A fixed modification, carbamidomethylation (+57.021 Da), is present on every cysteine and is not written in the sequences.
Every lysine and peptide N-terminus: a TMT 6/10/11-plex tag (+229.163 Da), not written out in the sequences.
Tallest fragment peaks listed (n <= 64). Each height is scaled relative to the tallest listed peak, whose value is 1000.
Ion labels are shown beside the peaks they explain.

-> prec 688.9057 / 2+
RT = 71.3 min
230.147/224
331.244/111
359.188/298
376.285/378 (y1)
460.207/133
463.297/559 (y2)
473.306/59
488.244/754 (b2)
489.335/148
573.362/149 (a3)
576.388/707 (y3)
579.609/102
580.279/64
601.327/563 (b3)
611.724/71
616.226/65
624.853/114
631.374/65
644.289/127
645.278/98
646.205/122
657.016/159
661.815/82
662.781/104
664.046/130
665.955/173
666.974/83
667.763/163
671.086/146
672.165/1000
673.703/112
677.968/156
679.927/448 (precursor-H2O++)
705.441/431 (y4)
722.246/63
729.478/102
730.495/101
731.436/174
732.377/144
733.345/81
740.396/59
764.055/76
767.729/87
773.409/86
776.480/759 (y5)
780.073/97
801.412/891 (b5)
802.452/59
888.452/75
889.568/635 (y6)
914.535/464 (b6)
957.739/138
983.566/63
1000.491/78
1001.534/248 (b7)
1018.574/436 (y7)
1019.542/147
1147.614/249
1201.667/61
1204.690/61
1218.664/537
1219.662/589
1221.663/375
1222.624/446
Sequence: EELAELSK [high, 99%]
Molecular formula: C55[13C]8H107N11[15N]2O20 | Theoretical neutral mass: 1375.7964 Da | Precursor error: +0.3 ppm | Bonds covered: 7 of 7 | From protein: Tetratricopeptide repeat protein 19, mitochondrial (TTC19, Q6DKK2) | Position in protein: 362-369 | Taxon: Homo sapiens | Neutral mass: 1375.797 Da | Order taken from the database: none

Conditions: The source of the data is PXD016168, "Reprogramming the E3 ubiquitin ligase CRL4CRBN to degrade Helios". The sample derives from Homo sapiens. Conditions of this sample: run type: fraction series; strain: Jurkat; material: cells; health: T-cell acute lymphoblastic leukemia cell line; time: 4 hours; tmt channels: vehicle (DMSO) x3, ALV1 1 µM, ALV2 1 µM; fraction: 1. Proteolysis was carried out with trypsin. Precursors were fragmented using CID; instrument: Orbitrap Fusion Lumos.